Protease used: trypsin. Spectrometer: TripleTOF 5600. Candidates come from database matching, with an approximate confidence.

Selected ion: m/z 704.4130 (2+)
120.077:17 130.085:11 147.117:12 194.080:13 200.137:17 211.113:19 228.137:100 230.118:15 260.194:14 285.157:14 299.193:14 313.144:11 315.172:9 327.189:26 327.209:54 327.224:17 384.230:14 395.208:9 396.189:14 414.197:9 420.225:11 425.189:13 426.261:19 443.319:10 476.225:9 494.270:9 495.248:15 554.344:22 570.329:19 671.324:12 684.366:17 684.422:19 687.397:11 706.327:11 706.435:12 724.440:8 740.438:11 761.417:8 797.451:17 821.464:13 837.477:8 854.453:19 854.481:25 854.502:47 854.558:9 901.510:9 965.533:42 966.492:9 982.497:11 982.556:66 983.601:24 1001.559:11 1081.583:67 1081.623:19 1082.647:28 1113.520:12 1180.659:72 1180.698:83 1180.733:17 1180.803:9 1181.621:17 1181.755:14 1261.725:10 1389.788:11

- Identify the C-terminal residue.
  It is lysine (K).

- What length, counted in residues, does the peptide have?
  It has 12 residues.

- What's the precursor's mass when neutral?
  1406.811 Da, found by subtracting 1.00728 from the m/z and multiplying the difference by 2.

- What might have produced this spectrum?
  - VQVVQGLNYFIK (very strong)

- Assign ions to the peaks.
  - y1-NH3, 130.085
- y1, 147.117
- a2, 200.137
- b2-NH3, 211.113
- b2, 228.137
- y2, 260.194
- internal VQG, 285.157
- b3, 327.209
- internal VVQG, 384.230
- internal NYF, 425.189
- b4, 426.261
- b5, 554.344
- y4, 570.329
- y5, 684.366
- b7-H2O, 706.435
- b7, 724.440
- y6, 797.451
- b8-NH3, 821.464
- y7-NH3, 837.477
- y7, 854.481
- y8-NH3, 965.533
- y8, 982.556
- b9, 1001.559
- y9, 1081.623
- y10, 1180.659
- b11, 1261.725

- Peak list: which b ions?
  b2, b3, b4, b5, b7, b9 and b11.

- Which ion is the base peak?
  The annotation at m/z 228.137 is b2, which stands for the first 2 residues (VQ), charge 1+.